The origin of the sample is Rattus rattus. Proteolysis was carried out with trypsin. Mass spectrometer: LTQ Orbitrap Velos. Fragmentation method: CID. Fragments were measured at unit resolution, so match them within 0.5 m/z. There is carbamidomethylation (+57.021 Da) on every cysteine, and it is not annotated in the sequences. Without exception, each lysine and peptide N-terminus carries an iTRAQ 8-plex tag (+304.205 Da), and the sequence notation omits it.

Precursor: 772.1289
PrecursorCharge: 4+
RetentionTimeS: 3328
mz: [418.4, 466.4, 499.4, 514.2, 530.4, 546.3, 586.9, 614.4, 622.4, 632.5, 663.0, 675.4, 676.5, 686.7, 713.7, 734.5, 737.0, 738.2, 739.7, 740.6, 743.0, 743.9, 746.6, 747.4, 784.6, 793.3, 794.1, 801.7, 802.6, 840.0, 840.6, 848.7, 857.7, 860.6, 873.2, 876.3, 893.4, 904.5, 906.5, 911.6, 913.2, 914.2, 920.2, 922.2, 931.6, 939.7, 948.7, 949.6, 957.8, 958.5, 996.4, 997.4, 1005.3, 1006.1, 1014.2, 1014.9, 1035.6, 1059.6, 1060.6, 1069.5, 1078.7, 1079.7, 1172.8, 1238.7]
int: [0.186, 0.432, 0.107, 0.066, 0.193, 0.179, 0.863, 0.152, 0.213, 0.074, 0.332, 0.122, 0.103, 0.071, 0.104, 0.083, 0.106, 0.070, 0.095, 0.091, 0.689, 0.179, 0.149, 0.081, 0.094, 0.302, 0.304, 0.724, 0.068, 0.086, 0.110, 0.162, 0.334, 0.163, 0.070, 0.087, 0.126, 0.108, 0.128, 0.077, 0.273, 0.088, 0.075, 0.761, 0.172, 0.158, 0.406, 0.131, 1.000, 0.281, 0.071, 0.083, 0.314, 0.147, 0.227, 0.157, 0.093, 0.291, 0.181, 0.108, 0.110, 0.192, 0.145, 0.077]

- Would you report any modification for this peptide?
  Yes, record oxidation on M19.

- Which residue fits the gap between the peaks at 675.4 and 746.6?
  Observed difference: 71.2. Matching residue: alanine (A). Residue mass: 71.0.

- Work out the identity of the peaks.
  418.4 b1
466.4 b6^2
499.4 y4
546.3 b2
586.9 b8^2
614.4 y10^2
663.0 y11^2
675.4 b3
743.0 y12^2
746.6 b4
747.4 y6
793.3 y13^2
801.7 b12^2
857.7 y14^2
860.6 b5
922.2 y15^2
931.6 b6
957.8 y16^2
958.5 y8-NH3
1014.2 y17^2
1059.6 b7
1060.6 b7+i
1172.8 b8

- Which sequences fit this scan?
  LQEANAQLAEQTCPHDVEM(ox)TPVQR
Match confidence: confident, 99%
Not ruled out: none found